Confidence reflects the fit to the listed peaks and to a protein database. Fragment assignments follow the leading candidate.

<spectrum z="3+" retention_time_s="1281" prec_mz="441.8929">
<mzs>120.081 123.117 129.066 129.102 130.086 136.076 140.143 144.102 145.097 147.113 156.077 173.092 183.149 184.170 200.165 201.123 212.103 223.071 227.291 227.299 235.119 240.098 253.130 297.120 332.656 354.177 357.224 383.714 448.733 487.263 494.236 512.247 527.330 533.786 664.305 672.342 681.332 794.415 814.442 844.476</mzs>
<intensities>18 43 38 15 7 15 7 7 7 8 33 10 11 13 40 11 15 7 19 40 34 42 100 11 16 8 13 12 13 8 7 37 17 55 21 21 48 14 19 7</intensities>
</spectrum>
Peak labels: 156.077: y1 +H, 253.130: y2 +P, 354.177: y3 +T, 512.247: y5 +AS, 448.733: y8^2+ +RDI, 533.786: y10^2+ +GL, 235.119: y2-18, 212.103: y4-18^2+, 494.236: y5-18, 240.098: b2-18, 297.120: b3-18, 681.332: b6-18, 794.415: b7-18
Best match: EQGLRDIASTPH
How sure: confident
Mods: none | Molecular formula: C55H90N18O20 | Calculated mass: 1322.6579 Da | Precursor error: -0.8 ppm | Intensity explained: 48% | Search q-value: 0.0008 | From protein: Collagen alpha-2(VI) chain (COL6A2, P12110) | Cleavage: one end was not made by the enzyme | Residues whose order the peaks leave open: E1-Q2, G3-L4, R5-I7, A8-S9

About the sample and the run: The sample was sourced from Homo sapiens. Cleavage enzyme: trypsin. Note that the data were acquired on Orbitrap Exploris 480 with HCD fragmentation.